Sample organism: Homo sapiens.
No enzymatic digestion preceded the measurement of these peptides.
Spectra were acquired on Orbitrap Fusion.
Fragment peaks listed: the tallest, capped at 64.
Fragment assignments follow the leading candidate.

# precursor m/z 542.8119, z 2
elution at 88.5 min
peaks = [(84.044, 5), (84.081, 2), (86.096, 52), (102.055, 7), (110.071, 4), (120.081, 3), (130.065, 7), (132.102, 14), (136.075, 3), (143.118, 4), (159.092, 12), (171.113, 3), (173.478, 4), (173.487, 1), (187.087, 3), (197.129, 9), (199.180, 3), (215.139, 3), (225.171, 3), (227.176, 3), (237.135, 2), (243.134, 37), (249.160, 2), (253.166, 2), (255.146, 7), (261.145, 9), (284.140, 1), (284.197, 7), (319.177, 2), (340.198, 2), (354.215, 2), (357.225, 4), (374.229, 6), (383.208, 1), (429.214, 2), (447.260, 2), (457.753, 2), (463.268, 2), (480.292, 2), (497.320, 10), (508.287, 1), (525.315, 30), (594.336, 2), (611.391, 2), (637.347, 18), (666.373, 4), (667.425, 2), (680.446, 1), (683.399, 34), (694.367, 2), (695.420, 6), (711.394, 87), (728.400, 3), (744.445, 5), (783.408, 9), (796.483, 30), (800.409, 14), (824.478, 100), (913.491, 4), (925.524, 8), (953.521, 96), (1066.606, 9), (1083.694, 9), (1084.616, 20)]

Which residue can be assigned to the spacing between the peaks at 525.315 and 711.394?
A residue mass of 186.079, that of tryptophan (W), matches the observed gap of 186.079.

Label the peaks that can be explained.
y1	132.102
y2	261.145
y3	374.229
y6	728.400
b3	357.225
b5	525.315
b6	711.394
b7	824.478
b8	953.521
y2-H2O	243.134
b2-NH3	253.166
b3-NH3	340.198
b5-NH3	508.287
b6-NH3	694.367
a5	497.320
a6	683.399
a7	796.483
a8	925.524
p	1084.616
int. WLE	429.214
immonium E-H2O	84.044
immonium L/I	86.096
immonium E	102.055
immonium W	159.092

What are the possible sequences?
1) RLSPAWLEL (high)